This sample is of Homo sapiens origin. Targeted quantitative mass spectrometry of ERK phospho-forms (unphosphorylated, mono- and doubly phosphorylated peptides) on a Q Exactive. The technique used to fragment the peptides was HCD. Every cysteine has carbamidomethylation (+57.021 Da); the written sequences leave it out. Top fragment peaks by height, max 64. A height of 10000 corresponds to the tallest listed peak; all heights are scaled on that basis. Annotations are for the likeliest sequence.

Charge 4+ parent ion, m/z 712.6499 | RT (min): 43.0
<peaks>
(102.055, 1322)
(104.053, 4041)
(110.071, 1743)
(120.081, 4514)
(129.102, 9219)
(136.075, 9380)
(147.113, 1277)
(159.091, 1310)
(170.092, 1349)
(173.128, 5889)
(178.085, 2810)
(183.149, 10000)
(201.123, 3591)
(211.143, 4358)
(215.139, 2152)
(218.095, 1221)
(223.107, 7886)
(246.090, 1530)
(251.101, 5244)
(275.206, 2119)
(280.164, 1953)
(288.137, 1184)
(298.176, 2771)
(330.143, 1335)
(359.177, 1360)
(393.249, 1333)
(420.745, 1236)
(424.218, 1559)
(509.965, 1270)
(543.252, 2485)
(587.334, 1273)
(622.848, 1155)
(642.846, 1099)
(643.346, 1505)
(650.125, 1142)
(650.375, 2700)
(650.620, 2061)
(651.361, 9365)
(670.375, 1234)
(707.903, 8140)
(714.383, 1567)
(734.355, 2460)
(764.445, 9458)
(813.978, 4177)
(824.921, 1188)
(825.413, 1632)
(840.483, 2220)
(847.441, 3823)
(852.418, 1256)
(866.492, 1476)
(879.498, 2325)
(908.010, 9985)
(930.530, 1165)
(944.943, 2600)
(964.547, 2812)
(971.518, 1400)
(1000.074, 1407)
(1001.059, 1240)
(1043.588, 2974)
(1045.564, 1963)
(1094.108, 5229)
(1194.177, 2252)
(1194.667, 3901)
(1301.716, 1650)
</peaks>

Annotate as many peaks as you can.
{"147.11": "y1", "275.21": "y2", "930.53": "y8", "1045.56": "y9", "587.33": "y10²⁺", "622.85": "y11²⁺", "1301.72": "y12", "651.36": "y12²⁺", "707.90": "y13²⁺", "764.45": "y14²⁺", "509.97": "y14³⁺", "813.98": "y15²⁺", "879.50": "y16²⁺", "908.01": "y17²⁺", "964.55": "y18²⁺", "1000.07": "y19²⁺", "1043.59": "y20²⁺", "1094.11": "y21²⁺", "1194.18": "y23²⁺", "866.49": "y25³⁺", "650.13": "y25⁴⁺", "251.10": "b2", "129.10": "y1-H2O", "642.85": "y12-NH3²⁺", "330.14": "b3-H2O", "643.35": "b6-H2O", "223.11": "a2", "173.13": "internal-IS-CO", "183.15": "internal-PI-CO", "201.12": "internal-IS", "211.14": "internal-PI", "215.14": "internal-IT", "280.16": "internal-SPI-H2O", "288.14": "internal-GMV", "298.18": "internal-SPI", "104.05": "imm. M", "136.08": "imm. Y", "650.38": "y25⁴⁺ iso1", "650.62": "y25⁴⁺ iso2"}

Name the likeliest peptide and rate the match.
YSPISITSALGMVLLGAKDNTAQQIKK
How sure: 0.99